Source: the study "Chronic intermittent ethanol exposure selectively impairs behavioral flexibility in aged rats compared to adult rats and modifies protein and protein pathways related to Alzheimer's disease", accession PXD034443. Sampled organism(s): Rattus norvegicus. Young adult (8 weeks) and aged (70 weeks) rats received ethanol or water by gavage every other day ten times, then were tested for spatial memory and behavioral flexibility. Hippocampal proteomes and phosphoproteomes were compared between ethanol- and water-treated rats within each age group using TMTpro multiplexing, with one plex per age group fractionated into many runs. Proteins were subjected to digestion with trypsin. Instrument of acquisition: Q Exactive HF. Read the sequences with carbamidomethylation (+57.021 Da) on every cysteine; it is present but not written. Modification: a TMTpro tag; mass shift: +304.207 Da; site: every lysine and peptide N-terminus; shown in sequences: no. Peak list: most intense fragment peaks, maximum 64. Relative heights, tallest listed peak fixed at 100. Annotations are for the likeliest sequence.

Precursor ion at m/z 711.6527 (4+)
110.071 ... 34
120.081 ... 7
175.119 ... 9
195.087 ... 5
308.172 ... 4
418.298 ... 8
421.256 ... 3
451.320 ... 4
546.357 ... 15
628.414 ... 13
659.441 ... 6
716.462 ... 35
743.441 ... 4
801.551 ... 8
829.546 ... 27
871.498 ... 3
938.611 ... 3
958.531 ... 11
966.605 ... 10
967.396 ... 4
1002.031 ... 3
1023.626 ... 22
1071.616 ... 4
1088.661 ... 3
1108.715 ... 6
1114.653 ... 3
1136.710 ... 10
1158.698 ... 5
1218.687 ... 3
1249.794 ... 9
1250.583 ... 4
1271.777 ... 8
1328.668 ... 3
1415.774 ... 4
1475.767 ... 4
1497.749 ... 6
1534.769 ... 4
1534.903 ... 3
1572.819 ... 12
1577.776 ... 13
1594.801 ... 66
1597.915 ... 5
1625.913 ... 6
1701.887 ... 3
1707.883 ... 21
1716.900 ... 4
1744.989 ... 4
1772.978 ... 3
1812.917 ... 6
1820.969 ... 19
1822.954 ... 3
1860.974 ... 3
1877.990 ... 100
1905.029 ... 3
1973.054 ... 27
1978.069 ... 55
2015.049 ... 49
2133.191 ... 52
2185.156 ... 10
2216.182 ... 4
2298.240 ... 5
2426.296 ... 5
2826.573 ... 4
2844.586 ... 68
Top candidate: no confident match